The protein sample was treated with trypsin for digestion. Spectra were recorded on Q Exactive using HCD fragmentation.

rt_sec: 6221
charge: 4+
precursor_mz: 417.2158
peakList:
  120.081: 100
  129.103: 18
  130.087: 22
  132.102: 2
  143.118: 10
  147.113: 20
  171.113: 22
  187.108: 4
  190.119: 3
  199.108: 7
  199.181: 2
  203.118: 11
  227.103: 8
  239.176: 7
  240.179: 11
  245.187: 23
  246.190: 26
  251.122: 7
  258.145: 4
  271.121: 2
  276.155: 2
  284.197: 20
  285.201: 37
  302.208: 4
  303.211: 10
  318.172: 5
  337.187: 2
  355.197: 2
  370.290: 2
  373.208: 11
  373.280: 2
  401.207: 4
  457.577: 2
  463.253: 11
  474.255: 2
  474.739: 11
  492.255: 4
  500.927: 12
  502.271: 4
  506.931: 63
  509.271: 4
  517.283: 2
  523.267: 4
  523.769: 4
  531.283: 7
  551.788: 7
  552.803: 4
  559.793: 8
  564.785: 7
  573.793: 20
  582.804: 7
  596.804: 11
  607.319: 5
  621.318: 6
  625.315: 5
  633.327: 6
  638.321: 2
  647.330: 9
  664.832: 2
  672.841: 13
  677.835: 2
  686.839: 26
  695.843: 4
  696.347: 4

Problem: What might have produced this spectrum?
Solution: FMREVERLMTPEK, 0.99

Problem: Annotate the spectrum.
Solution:
m/z 120.081: immonium F
m/z 129.103: y1-H2O
m/z 130.087: y1-NH3
m/z 147.113: y1
m/z 171.113: internal TP-CO
m/z 187.108: y3(2+)
m/z 199.108: internal TP
m/z 227.103: internal PE
m/z 251.122: a2
m/z 258.145: y2-H2O
m/z 276.155: y2
m/z 355.197: y3-H2O
m/z 373.208: y3
m/z 463.253: y11(3+)
m/z 474.255: y4
m/z 474.739: b7(2+)
m/z 502.271: y8(2+)
m/z 506.931: y12(3+)
m/z 531.283: b8(2+)
m/z 596.804: b9(2+)
m/z 607.319: y10-H2O(2+)
m/z 638.321: b10-H2O(2+)
m/z 647.330: b10(2+)
m/z 686.839: b11-H2O(2+)
m/z 695.843: b11(2+)
m/z 696.347: b11(2+) 13C